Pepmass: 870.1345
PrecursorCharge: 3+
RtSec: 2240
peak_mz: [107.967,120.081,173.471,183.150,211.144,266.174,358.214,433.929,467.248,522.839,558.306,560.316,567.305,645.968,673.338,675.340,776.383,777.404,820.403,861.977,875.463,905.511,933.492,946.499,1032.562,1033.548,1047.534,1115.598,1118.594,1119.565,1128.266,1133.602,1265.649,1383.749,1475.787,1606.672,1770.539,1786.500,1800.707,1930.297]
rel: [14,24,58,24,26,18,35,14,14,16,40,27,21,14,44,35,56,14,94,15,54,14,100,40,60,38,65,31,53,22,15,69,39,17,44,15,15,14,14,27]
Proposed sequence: [+229.1629]-QEADFIVTPLFATAVTDASGVAR
Estimated confidence: 99%
Monoisotopic mass: 2607.3747 Da
Backbone bonds with an ion: 14 of 22
Taxon: Chlamydomonas reinhardtii
Precursor neutral mass: 2607.382 Da
Ion assignments: immonium F (120.081) | internal PL-CO (183.150) | internal PL (211.144) | internal PLF (358.214) | b3 (558.306) | y6 (560.316) | b4 (673.338) | y7 (675.340) | y8 (776.383) | b5 (820.403) | y9 (875.463) | b6 (933.492) | y10 (946.499) | b7 (1032.562) | y11 (1047.534) | b8-H2O (1115.598) | y12 (1118.594) | b8 (1133.602) | y13 (1265.649) | y15 (1475.787)

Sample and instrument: Taxonomy: Chlamydomonas reinhardtii. Conditions of this sample: material: extracellular vesicles from culture medium. The proteins were cleaved with trypsin. Spectra were acquired by HCD fragmentation; the instrument was Orbitrap Fusion.